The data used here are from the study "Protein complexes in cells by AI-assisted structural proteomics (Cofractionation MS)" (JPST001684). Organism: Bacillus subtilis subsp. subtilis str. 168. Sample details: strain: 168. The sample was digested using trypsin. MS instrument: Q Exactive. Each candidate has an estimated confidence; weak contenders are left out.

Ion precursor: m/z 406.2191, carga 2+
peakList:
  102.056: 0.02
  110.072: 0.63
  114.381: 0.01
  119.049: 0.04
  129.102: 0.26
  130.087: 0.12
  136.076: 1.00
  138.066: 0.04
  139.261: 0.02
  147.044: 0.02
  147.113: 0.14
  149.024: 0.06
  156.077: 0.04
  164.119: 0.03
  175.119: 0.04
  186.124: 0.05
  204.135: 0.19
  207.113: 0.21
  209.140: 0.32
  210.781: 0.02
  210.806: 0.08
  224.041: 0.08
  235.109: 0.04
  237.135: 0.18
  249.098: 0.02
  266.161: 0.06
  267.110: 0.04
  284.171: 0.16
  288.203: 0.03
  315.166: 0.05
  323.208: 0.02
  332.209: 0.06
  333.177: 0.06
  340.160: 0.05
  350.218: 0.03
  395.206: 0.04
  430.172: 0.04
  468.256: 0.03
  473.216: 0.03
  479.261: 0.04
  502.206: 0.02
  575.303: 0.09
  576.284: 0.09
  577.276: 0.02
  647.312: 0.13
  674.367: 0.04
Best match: HVLEEGK
Confidence in the match: 99%
Share of listed intensity explained: 51% | From protein: Uncharacterized HTH-type transcriptional regulator YdhC (ydhC, O05494) | Neutral mass: 810.424 Da | Stretches of unproven order: none
Assigned peaks: {"imm(E)": 102.056, "imm(H)": 110.072, "y1-H2O": 129.102, "y1-NH3": 130.087, "y1": 147.113, "y2-H2O": 186.124, "y2": 204.135, "a2": 209.140, "b2": 237.135, "y3-H2O": 315.166, "b3-H2O": 332.209, "y3": 333.177, "b3": 350.218, "b4": 479.261, "y5": 575.303, "b6-H2O": 647.312, "y6": 674.367}